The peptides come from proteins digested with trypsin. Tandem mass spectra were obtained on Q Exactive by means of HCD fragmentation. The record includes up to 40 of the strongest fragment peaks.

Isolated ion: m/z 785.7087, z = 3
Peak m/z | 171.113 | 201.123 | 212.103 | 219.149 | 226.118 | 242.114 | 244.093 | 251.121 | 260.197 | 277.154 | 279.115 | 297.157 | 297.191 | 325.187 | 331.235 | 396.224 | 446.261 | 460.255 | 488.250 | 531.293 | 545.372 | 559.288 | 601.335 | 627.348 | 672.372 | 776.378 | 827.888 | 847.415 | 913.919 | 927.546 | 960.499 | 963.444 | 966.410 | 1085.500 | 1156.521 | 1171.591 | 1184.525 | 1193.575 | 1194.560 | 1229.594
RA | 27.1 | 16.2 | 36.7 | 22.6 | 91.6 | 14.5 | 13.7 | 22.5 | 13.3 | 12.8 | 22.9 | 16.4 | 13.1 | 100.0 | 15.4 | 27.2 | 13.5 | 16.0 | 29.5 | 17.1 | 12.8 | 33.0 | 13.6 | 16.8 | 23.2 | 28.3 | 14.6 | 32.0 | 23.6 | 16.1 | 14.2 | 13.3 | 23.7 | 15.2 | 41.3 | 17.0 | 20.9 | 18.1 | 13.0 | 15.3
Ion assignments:
b2 171.113
y2 260.197
int. PNL 325.187
y3 331.235
int. APNL 396.224
y4 446.261
y7 776.378
y16^2+ 827.888
y8 847.415
y18^2+ 913.919
y9 960.499
y19^2+ 963.444
b11 966.410
a13 1156.521
y11 1171.591
b13 1184.525
Candidates:
  GLSTAVGDEGGFAPNLASNEDALK with a sodium ion in place of a proton (+21.982 Da); the site is not settled (probable)
Measured neutral mass: 2354.104 Da